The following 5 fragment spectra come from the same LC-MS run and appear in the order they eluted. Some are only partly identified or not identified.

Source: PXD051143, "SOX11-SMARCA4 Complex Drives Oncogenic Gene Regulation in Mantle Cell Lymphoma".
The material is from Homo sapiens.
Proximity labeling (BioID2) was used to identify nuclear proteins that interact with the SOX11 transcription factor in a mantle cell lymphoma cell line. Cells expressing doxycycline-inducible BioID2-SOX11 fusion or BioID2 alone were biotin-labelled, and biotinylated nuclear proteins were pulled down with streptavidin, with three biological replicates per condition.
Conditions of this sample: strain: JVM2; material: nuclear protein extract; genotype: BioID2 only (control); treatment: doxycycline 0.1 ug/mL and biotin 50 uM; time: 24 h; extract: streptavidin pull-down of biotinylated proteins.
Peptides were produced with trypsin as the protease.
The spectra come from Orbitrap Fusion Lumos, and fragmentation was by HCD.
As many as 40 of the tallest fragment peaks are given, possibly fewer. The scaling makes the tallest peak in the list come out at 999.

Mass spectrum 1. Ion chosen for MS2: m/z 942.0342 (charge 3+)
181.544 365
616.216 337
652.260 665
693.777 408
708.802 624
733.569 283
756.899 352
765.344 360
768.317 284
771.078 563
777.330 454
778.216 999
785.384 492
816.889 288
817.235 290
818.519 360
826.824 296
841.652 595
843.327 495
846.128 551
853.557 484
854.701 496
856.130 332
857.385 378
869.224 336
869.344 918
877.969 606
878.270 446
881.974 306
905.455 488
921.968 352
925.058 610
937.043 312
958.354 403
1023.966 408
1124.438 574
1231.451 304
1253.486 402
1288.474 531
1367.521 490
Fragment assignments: {"652.26": "y6", "765.34": "y7 +I", "1124.44": "y10 +DED", "1253.49": "y11 +E", "1367.52": "y12 +N", "768.32": "y14(2+) +PA", "843.33": "b7", "958.35": "b8 +D", "1231.45": "b11 +SGE", "1288.47": "b12 +G"}
Likeliest peptide: SHEM[+15.9949]ENVDSGEGPANEDEDIGDDSMK with an M+1 precursor
Estimated confidence: 85%
Calculated mass: 2822.0767 Da | Share of listed intensity explained: 25%

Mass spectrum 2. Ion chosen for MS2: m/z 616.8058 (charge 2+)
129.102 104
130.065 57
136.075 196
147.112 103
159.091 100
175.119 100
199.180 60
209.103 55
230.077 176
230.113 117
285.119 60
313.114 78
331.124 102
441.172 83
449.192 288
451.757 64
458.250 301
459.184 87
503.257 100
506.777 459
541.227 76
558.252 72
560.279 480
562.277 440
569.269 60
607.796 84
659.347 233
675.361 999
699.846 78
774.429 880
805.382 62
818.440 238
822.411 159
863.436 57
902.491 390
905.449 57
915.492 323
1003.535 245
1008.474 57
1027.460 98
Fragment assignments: {"175.12": "y1 +R", "449.19": "y3 +NC[+57.0215]", "562.28": "y4 +I", "675.36": "y5 +L", "774.43": "y6 +V", "902.49": "y7 +Q", "1003.54": "y8 +T", "230.08": "b2 +N[+0.9840]N", "331.12": "b3 +T", "459.18": "b4 +Q", "558.25": "b5 +V", "313.11": "b3-H2O", "441.17": "b4-H2O", "541.23": "b5-NH3", "607.80": "precursor-H2O(2+)", "230.11": "internal-TQ"}
Likeliest peptide: N[+0.9840]NTQVLINC[+57.0215]R
Estimated confidence: 50%
Also possible: NN[+0.9840]TQVLINC[+57.0215]R, probability 50%
Localization is not certain.

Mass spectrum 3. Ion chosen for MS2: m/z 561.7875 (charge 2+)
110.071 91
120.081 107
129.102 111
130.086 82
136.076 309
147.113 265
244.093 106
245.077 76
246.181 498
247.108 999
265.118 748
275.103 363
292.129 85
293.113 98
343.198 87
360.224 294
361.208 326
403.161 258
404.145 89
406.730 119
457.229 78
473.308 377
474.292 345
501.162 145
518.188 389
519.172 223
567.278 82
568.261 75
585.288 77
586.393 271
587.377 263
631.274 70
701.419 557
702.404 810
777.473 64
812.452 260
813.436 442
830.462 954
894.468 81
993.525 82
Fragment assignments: {"147.11": "y1 +K", "246.18": "y2 +V", "361.21": "y3 +N[+0.9840]", "474.29": "y4 +L", "587.38": "y5 +L", "702.40": "y6 +D", "830.46": "y7 +Q", "993.53": "y8 +Y", "293.11": "b2 +EY", "129.10": "y1-H2O", "130.09": "y1-NH3", "343.20": "y3-H2O", "812.45": "y7-H2O", "813.44": "y7-NH3", "406.73": "y7-H2O(2+)", "275.10": "b2-H2O", "403.16": "b3-H2O", "404.15": "b3-NH3", "518.19": "b4-H2O", "519.17": "b4-NH3", "631.27": "b5-H2O", "265.12": "a2", "244.09": "internal-QD", "292.13": "internal-YQ", "457.23": "internal-DLLN[+0.9840]", "136.08": "imm. Y"}
Likeliest peptide: EYQDLLN[+0.9840]VK
Estimated confidence: 95%
Calculated mass: 1121.5605 Da | Share of listed intensity explained: 69%

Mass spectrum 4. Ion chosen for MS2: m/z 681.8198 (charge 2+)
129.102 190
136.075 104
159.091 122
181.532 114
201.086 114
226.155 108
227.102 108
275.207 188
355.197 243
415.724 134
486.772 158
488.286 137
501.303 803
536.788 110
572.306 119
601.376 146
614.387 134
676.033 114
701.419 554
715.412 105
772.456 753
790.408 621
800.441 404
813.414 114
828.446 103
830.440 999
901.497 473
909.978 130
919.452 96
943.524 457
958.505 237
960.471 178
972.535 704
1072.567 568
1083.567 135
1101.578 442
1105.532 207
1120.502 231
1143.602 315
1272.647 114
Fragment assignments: {"790.41": "y7", "919.45": "y8 +E", "1105.53": "y9 +W", "129.10": "y1-H2O", "159.09": "imm. W"}
Likeliest peptide: EQWEPVFQN[+0.9840]GK
Estimated confidence: 50%
Also possible: LEC[+57.0215]C[+57.0215]PNLFGPR, probability 20%; EQWEPVFQ[+0.9840]NGK, probability 10%

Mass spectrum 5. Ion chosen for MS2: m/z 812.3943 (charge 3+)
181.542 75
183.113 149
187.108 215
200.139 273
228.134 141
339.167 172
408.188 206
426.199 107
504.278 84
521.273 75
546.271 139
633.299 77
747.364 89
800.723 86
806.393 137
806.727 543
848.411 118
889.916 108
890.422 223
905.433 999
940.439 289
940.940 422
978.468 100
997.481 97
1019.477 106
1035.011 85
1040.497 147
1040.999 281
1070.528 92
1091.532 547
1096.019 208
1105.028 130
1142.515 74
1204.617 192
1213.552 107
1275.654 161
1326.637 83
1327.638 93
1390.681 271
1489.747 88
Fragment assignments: {"504.28": "y4", "747.36": "y6 +NE", "848.41": "y7 +T", "905.43": "y8 +G", "1091.53": "y9 +K[+58.0055]", "546.27": "y9(2+)", "1204.62": "y10 +L", "1275.65": "y11 +A", "1390.68": "y12 +D", "1489.75": "y13 +V", "889.92": "y15(2+) +C[+57.0215]E", "940.44": "y16(2+) +T", "1040.50": "y18(2+) +SL", "228.13": "b2 +QV", "1096.02": "y19-NH3(2+)", "339.17": "b3-NH3", "426.20": "b4-NH3", "1142.52": "b10-H2O", "1213.55": "b11-H2O", "1326.64": "b12-H2O", "200.14": "a2", "806.39": "precursor-H2O(3+)", "806.73": "precursor-NH3(3+)", "890.42": "y15(2+) iso1", "940.94": "y16(2+) iso1", "1041.00": "y18(2+) iso1", "1327.64": "b12-H2O iso1"}
Likeliest peptide: QVQSLTC[+57.0215]EVDALK[+58.0055]GTNESLER
Estimated confidence: 75%